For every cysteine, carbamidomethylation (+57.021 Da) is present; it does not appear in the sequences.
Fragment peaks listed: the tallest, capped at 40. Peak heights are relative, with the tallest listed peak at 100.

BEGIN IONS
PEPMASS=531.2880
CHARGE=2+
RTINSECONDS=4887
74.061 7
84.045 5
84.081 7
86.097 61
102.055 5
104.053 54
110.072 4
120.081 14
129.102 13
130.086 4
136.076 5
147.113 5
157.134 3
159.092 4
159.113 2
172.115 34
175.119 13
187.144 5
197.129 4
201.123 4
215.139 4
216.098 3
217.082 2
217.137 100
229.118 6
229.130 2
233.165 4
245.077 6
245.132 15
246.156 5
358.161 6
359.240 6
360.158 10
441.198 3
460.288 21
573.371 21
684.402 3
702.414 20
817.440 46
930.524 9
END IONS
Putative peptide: MLDELTLAR 99%
Mods: none | Chemical formula: C45H80N12O15S | Error: +2.6 ppm | Matched intensity: 81% | Backbone bonds with an ion: 8 of 8 | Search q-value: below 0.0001 | Protein: Keratin 15 (krt15, A0A8C4IKQ3) | Location: 215-223 | Protein's organism: Dicentrarchus labrax | Observed mass: 1060.561 Da
Interpreted peaks: 74.061 = Imm-T, 84.045 = Imm-E-H2O, 86.097 = Imm-L/I, 102.055 = Imm-E, 104.053 = Imm-M, 175.119 = y1, 187.144 = int(LT-CO), 197.129 = int(LT-H2O), 201.123 = int(LD-CO), 215.139 = int(LT), 217.082 = int(DE-CO), 217.137 = a2, 229.118 = int(LD), 229.130 = y2-NH3, 245.077 = int(DE), 245.132 = b2, 246.156 = y2, 358.161 = int(LDE), 359.240 = y3, 360.158 = b3, 460.288 = y4, 573.371 = y5, 684.402 = y6-H2O, 702.414 = y6, 817.440 = y7, 930.524 = y8

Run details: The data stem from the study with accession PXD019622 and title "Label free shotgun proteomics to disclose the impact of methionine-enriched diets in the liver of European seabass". The sample was sourced from Dicentrarchus labrax. Liver protein extracted in urea/thiourea/CHAPS, 2-D cleanup, SP3 preparation, Trypsin/LysC digestion; nanoLC on 50 cm C18 EASY-Spray column coupled to Q Exactive, positive DDA top-10 HCD; TOP3 precursor-intensity label-free quantification. Experimental condition: material: liver; time: 85 days of feeding. Proteins were subjected to digestion with trypsin. Spectra were acquired on Q Exactive.